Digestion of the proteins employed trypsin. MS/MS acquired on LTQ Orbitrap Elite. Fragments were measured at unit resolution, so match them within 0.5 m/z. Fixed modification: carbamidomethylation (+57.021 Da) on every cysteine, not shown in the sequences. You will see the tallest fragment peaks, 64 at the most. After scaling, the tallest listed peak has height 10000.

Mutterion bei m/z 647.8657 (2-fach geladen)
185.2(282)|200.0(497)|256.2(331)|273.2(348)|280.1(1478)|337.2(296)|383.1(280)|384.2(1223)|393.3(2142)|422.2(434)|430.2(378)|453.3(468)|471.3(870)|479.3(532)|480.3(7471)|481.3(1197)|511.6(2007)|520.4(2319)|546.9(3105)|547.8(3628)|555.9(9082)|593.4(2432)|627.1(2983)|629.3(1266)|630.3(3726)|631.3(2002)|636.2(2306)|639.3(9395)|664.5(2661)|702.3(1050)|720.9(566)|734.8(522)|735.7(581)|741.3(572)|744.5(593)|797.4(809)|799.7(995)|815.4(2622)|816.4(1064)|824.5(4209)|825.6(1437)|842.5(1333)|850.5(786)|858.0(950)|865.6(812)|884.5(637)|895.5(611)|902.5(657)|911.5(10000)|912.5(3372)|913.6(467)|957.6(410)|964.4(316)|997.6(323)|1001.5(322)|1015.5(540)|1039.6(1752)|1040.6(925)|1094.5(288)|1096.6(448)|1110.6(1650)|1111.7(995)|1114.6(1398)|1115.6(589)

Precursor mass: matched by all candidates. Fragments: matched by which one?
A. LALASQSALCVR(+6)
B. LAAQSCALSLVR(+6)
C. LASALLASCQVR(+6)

Option B. Ion types: b and y; matched: 7 for A, 21 for B and 6 for C.

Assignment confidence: near certain
Fragment matches:
- 185.2: b_2
- 256.2: b_3
- 280.1: y_2
- 384.2: b_4
- 393.3: y_3
- 453.3: b_5-H2O
- 471.3: b_5
- 480.3: y_4
- 481.3: y_4 13C
- 520.4: y_9++
- 546.9: y_10-H2O++
- 555.9: y_10++
- 593.4: y_5
- 631.3: b_6
- 639.3: precursor-H2O++
- 664.5: y_6
- 702.3: b_7
- 797.4: b_8-H2O
- 815.4: b_8
- 816.4: b_8 13C
- 824.5: y_7
- 825.6: y_7 13C
- 884.5: b_9-H2O
- 902.5: b_9
- 911.5: y_8
- 912.5: y_8 13C
- 997.6: b_10-H2O
- 1015.5: b_10
- 1039.6: y_9
- 1040.6: y_9 13C
- 1096.6: b_11-H2O
- 1110.6: y_10
- 1111.7: y_10 13C
- 1114.6: b_11
- 1115.6: b_11 13C